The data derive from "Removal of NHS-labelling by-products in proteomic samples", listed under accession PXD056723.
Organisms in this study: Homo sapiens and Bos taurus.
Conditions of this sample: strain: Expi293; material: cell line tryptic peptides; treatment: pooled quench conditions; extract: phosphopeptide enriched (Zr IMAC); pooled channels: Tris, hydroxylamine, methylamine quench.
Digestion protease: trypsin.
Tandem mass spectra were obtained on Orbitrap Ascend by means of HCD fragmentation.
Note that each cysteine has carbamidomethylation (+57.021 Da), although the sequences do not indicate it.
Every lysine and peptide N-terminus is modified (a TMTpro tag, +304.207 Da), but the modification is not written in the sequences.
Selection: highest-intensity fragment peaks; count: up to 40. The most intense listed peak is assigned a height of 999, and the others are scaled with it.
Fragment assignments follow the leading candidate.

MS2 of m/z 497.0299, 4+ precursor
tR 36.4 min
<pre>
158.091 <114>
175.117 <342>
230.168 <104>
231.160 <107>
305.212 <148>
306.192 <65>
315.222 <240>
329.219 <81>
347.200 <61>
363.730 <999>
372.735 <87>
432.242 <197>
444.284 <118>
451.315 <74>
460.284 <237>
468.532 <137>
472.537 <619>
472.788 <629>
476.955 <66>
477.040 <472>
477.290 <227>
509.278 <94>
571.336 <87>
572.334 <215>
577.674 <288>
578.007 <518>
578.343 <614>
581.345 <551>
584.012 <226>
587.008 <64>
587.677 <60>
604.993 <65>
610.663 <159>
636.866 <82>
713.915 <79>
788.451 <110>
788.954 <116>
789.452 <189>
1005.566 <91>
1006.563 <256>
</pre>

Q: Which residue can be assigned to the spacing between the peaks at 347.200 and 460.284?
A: Delta = 113.084; match: leucine or isoleucine (L/I) (residue mass 113.084).

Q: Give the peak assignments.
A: {"175.12": "y1", "347.20": "y3", "460.28": "y4", "581.35": "y8++", "231.16": "b1++", "329.22": "b3++", "509.28": "b8+++", "158.09": "y1-NH3", "572.33": "y8-H2O++", "713.92": "y11-H3PO4++", "363.73": "b4-H3PO4++", "472.54": "precursor-H3PO4++++", "305.21": "intact tag", "472.79": "precursor-H3PO4++++ 13C"}

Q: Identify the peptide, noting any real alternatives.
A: RPVS[+79.9663]PGKDITAR (near certain)

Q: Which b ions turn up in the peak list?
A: b1, b3 and b8.

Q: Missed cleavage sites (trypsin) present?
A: missed=1; after K7.

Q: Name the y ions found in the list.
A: y1, y3, y4 and y8.